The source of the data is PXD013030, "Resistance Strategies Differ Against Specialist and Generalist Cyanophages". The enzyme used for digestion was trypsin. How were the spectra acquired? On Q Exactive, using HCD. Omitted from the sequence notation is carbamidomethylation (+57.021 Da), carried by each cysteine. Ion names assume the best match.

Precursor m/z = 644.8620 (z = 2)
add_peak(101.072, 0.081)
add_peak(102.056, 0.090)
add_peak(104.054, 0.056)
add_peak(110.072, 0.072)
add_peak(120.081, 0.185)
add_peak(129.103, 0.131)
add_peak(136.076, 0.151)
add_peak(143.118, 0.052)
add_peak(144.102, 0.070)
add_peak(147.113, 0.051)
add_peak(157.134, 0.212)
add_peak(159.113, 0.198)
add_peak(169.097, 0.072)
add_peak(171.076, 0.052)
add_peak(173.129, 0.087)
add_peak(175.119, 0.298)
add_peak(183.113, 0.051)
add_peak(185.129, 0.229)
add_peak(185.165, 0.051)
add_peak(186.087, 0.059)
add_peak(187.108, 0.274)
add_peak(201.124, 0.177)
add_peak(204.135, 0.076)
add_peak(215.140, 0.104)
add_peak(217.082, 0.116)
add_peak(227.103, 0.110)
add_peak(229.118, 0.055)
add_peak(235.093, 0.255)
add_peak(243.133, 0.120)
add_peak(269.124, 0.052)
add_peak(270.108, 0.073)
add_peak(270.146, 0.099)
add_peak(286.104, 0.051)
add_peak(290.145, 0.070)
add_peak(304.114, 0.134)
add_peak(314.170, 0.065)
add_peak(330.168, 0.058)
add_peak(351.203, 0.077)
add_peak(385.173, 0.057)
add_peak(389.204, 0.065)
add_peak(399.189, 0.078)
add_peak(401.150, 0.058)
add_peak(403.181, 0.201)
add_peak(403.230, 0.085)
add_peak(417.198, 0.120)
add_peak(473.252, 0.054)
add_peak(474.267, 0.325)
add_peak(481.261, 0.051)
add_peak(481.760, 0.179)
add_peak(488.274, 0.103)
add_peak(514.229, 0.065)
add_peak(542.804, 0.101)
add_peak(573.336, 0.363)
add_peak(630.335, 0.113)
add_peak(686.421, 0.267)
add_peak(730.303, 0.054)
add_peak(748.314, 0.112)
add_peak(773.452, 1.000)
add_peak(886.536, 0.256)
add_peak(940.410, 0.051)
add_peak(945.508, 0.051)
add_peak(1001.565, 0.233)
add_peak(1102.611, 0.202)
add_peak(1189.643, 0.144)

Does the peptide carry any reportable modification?
The answer is no.

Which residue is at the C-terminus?
Arginine (R).

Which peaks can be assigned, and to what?
| m/z | ion |
|---|---|
| 157.134 | int AI-CO |
| 159.113 | a2 |
| 169.097 | b2-H2O |
| 173.129 | int IS-CO |
| 175.119 | y1 |
| 183.113 | int IS-H2O |
| 185.129 | int AI |
| 187.108 | b2 |
| 201.124 | int IS |
| 217.082 | int TD |
| 229.118 | int DI |
| 270.146 | b3-H2O |
| 286.104 | int STD-H2O |
| 290.145 | y2 |
| 304.114 | int STD |
| 330.168 | int TDI |
| 385.173 | b4-H2O |
| 403.181 | b4 |
| 403.230 | y3 |
| 417.198 | int STDI |
| 474.267 | y4 |
| 542.804 | y10-H2O^2 |
| 573.336 | y5 |
| 686.421 | y6 |
| 773.452 | y7 |
| 886.536 | y8 |
| 1001.565 | y9 |
| 1102.611 | y10 |
| 1189.643 | y11 |

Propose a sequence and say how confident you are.
1. VSTDISLVAIDR (confidence 99%)

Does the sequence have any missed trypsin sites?
None were missed.